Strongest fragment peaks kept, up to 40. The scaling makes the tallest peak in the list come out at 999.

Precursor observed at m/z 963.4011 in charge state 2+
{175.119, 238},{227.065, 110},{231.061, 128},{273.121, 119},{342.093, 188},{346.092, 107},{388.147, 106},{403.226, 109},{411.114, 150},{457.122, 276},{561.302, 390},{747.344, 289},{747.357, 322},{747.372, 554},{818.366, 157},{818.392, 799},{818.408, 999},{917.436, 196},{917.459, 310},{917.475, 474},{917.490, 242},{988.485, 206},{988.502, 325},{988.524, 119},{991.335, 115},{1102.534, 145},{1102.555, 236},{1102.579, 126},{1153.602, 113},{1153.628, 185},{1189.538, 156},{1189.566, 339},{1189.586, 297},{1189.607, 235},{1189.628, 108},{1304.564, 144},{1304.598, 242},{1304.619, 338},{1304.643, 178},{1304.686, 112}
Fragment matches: 175.119 is y1; 403.226 is y3; 561.302 is y5; 747.357 is y7; 818.408 is y8; 917.475 is y9; 988.502 is y10; 1102.555 is y11; 1189.586 is y12; 1304.598 is y13; 273.121 is y2-NH3; 227.065 is b2-H2O; 342.093 is b3-H2O; 457.122 is b4-H2O; 991.335 is b9-H2O; 231.061 is int DD; 388.147 is int DSNA
Shortlist:
#1 EDDDFDSNAVAGESALDR, probability 99%
Mods: none
Monoisotopic mass: 1924.7923 Da
Matched intensity: 47%
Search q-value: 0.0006
Species: Homo sapiens

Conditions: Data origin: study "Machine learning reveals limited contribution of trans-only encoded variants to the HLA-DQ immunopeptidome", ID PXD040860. The sample under study is from Homo sapiens. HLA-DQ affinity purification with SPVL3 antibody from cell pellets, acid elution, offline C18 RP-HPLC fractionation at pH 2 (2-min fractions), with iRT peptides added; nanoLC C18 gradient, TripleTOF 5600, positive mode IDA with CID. Sample details: run type: fraction series; strain: IHW09090; material: HLA-homozygous B lymphoblastoid cells; medium: RPMI with 15% fetal bovine serum and sodium pyruvate; extract: HLA-DQ-bound peptides (SPVL3 antibody affinity eluate); fraction: RP-HPLC fraction 19. Was there a digestion step? No, the peptides were measured without protease treatment. MS instrument: TripleTOF 5600.